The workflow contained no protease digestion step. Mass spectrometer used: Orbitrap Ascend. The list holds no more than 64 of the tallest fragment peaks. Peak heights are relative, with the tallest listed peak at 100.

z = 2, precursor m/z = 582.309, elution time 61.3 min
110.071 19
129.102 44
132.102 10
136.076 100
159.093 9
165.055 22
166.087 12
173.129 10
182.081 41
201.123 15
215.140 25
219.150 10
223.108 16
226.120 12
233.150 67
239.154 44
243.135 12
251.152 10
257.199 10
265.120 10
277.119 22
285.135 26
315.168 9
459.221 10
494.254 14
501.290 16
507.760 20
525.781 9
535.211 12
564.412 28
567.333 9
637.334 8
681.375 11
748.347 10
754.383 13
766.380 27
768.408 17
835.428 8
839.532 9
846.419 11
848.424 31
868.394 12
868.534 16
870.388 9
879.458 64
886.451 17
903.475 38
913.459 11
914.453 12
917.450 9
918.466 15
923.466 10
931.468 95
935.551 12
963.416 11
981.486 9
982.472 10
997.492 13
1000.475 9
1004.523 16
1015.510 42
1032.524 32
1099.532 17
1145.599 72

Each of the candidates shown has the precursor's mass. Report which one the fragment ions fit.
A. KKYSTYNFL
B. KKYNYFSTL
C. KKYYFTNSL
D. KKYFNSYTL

D - KKYFNSYTL. Matched b and y ions per candidate: 3 for A, 5 for B, 3 for C and 8 for D.

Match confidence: 0.99
Identified fragments: 132.102 y1; 136.076 immonium Y; 215.140 y2-H2O; 233.150 y2; 257.199 b2; 507.760 b8-H2O 2+; 567.333 b4; 681.375 b5; 768.408 b6; 903.475 a7; 913.459 b7-H2O; 914.453 b7-NH3; 931.468 b7; 1004.523 a8; 1032.524 b8